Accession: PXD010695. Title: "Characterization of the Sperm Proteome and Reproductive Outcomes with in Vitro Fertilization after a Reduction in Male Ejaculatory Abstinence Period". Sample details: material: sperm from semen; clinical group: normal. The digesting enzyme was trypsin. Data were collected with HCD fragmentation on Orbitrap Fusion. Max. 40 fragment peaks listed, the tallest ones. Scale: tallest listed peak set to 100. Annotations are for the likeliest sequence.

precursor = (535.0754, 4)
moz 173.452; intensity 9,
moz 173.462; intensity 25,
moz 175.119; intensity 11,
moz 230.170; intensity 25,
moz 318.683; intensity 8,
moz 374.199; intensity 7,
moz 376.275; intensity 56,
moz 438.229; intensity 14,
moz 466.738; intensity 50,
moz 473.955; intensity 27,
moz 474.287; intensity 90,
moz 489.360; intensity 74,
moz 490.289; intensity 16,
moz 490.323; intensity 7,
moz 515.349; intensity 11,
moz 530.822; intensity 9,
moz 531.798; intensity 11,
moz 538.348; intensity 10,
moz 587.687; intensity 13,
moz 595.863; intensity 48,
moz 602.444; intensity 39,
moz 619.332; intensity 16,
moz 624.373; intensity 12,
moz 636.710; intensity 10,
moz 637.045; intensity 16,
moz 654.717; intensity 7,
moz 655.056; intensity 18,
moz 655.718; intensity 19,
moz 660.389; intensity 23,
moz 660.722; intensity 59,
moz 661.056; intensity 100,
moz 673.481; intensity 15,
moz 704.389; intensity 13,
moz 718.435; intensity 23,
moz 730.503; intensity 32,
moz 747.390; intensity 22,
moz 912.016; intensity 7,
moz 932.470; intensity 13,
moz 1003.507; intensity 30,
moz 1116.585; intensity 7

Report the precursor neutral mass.
2136.272 Da, found by subtracting 1.00728 from the m/z and multiplying the difference by 4.

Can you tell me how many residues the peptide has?
Its length is 12 residues.

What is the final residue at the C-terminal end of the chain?
Arginine [R].

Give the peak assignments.
175.12 [y1 +R], 474.29 [y6++], 531.80 [y7++ +N[Deamidated]], 473.96 [y8+++ +K[TMT6plex]], 587.69 [y11+++ +LID], 490.32 [b2 +[TMT6plex]-FL], 718.44 [b4 +ID], 538.35 [b5++ +K[TMT6plex]], 595.86 [b6++ +N[Deamidated]], 624.37 [b7++ +G], 704.39 [b8++ +C[Carbamidomethyl]], 655.06 [b11+++ +VVK[TMT6plex]], 515.35 [y2-NH3], 530.82 [precursor-NH3++++], 230.17 [intact tag]

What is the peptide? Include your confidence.
[TMT6plex]-FLIDK[TMT6plex]N[Deamidated]GC[Carbamidomethyl]VVK[TMT6plex]R
How sure: 0.99